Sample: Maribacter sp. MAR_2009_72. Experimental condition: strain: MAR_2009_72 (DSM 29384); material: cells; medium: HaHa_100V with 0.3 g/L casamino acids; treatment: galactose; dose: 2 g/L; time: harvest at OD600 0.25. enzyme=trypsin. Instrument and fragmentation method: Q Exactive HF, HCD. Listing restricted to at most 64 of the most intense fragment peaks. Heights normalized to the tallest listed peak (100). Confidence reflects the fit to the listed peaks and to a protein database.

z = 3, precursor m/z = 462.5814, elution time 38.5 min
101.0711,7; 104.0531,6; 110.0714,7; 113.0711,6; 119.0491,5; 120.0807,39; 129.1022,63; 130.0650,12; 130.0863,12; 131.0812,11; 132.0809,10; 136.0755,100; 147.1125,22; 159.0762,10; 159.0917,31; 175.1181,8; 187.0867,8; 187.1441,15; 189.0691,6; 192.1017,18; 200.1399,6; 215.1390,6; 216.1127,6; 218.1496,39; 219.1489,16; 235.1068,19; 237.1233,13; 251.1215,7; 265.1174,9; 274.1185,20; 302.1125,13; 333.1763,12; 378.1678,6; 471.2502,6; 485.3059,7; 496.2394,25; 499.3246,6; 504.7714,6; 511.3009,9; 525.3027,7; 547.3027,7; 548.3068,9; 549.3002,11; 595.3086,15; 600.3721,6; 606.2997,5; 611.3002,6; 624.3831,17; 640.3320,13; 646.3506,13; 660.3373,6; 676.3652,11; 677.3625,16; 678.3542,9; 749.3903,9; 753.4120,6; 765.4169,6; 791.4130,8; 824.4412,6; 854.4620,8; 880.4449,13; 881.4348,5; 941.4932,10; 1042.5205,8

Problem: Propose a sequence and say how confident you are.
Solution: YTIKDGIVYDAK
Probability correct: 99%

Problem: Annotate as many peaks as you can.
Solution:
mz,ion
129.10,y1-18
130.09,y1-17
136.08,imm. Y
147.11,y1
200.14,y2-18
218.15,y2
237.12,a2
265.12,b2
333.18,y3
378.17,internal-VYD
496.24,y4
504.77,y9^2
595.31,y5
660.34,b6-18
765.42,y7
880.44,y8

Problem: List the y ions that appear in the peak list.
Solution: y1, y2, y3, y4, y5, y7, y8 and y9.

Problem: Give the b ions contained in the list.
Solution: b2.

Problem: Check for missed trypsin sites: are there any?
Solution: The chain stayed uncut after K4, which makes 1.